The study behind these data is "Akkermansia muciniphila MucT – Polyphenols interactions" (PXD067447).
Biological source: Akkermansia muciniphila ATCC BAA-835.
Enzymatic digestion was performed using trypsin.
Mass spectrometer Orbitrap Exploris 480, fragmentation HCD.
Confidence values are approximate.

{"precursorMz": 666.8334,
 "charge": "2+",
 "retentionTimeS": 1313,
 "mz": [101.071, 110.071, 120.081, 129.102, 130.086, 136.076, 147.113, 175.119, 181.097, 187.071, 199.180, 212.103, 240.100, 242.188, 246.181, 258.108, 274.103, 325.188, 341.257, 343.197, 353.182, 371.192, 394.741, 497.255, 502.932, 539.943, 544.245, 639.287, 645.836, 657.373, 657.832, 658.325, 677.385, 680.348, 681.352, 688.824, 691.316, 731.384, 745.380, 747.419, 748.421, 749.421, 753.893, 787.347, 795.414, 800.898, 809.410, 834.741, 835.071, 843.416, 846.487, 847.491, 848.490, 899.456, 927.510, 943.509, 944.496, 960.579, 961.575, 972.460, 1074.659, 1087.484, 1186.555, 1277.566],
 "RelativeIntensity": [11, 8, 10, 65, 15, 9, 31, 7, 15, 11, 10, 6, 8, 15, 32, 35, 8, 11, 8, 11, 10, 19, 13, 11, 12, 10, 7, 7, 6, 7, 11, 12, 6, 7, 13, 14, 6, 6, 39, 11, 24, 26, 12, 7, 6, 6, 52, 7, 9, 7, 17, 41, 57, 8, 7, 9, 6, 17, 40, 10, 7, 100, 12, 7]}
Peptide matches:
#1 FGTRFAYEDVK, 0.99
Theoretical neutral mass: 1331.6510 Da | Precursor error: +0.9 ppm | Share of listed intensity explained: 32% | Bond coverage: 5 of 10 | From protein: Thioredoxin reductase (Amuc_1269, B2URK9) | Residues: 72-82 | Order not fixed by the main ion series: F1-A6
Annotated peaks:
147.113,y1
246.181,y2
680.348,b6
843.416,b7
972.460,b8
1087.484,b9
544.245,b9(2+)
1186.555,b10
129.102,y1-H2O
130.086,y1-NH3
343.197,y3-H2O
657.832,p-H2O(2+)
658.325,p-NH3(2+)
120.081,immonium F
136.076,immonium Y
Looks chimeric with: EGALIVANVKGMK, charge 2, m/z 665.38; its peaks: b2 187.071, b3 258.108, b4 371.192, y7 747.419, y8 846.487